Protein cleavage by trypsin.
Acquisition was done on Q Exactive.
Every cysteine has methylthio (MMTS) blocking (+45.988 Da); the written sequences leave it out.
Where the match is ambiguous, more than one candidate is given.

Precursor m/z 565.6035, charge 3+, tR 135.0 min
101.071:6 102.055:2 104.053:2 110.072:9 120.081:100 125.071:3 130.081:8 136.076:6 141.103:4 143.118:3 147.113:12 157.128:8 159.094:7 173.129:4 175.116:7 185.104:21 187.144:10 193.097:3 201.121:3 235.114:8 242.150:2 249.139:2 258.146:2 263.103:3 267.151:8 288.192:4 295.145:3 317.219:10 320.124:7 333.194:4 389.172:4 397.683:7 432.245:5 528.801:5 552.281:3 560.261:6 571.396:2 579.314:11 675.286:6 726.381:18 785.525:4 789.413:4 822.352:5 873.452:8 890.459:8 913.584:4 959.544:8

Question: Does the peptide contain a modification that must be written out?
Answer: None.

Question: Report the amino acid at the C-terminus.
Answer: It is lysine (K).

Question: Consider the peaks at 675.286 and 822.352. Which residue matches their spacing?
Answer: Peak-to-peak difference 147.066; matches phenylalanine (F), residue mass 147.068.

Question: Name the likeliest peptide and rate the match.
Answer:
1. DPPHNNFFFFDGIK [99%]

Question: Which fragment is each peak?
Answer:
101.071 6 ?
102.055 2 ?
104.053 2 ?
110.072 9 Imm-H
120.081 100 Imm-F
125.071 3 ?
130.081 8 ?
136.076 6 ?
141.103 4 ?
143.118 3 ?
147.113 12 y1
157.128 8 ?
159.094 7 ?
173.129 4 ?
175.116 7 ?
185.104 21 ?
187.144 10 ?
193.097 3 ?
201.121 3 ?
235.114 8 ?
242.150 2 ?
249.139 2 ?
258.146 2 ?
263.103 3 int(FD)
267.151 8 int(FF-CO)
288.192 4 ?
295.145 3 int(FF)
317.219 10 y3
320.124 7 int(FDG)
333.194 4 ?
389.172 4 ?
397.683 7 ?
432.245 5 y4
528.801 5 ?
552.281 3 ?
560.261 6 int(PPHNN)
571.396 2 ?
579.314 11 y5
675.286 6 b6
726.381 18 y6
785.525 4 ?
789.413 4 ?
822.352 5 b7
873.452 8 y7
890.459 8 ?
913.584 4 ?
959.544 8 ?